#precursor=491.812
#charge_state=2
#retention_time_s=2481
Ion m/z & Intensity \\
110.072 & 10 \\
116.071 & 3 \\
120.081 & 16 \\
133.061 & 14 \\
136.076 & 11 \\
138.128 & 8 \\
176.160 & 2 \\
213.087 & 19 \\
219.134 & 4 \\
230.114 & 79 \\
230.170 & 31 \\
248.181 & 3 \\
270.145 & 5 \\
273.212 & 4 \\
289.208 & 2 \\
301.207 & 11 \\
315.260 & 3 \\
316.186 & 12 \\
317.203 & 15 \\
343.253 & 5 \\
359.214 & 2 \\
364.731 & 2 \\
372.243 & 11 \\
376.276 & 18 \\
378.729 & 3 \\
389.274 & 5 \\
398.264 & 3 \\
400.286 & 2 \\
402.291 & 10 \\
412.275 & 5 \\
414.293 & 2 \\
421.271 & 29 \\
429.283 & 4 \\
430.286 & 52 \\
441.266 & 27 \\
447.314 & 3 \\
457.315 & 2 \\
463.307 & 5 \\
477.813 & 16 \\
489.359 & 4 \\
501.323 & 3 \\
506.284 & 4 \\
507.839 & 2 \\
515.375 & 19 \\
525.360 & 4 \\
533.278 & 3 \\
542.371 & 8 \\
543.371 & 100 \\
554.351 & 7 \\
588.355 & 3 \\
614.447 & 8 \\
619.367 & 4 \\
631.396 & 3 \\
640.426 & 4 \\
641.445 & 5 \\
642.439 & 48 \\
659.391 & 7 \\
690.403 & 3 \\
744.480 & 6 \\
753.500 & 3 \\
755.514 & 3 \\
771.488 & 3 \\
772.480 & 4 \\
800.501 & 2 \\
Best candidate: [TMT6plex]-ISLPLPN
ID confidence: 95%
Alternatives: none in contention
Modifications: a TMT 6/10/11-plex tag on the N-terminus
Molecular formula: C43[13C]4H80N9[15N]O12
Calculated monoisotopic mass: 981.6062 Da
Explained intensity: 48%
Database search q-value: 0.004
Observed mass: 981.609 Da
Termini: one end was not made by the enzyme
Matched peaks: 133.061 is y1, 213.087 is y2-NH3, 230.114 is y2, 230.170 is intact tag, 315.260 is a1, 343.253 is b1, 402.291 is a2, 412.275 is b2-H2O, 430.286 is b2, 515.375 is a3, 525.360 is b3-H2O, 543.371 is b3, 640.426 is b4, 753.500 is b5

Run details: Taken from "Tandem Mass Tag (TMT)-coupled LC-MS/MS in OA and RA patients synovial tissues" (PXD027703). This sample is of Homo sapiens origin. Recorded for this sample: run type: fraction series; material: synovial tissue; mixed groups: rheumatoid arthritis pools and osteoarthritis pools; extract: high pH reversed-phase peptide fraction. Peptides were produced with trypsin as the protease. Note that the data were acquired on Q Exactive with HCD fragmentation.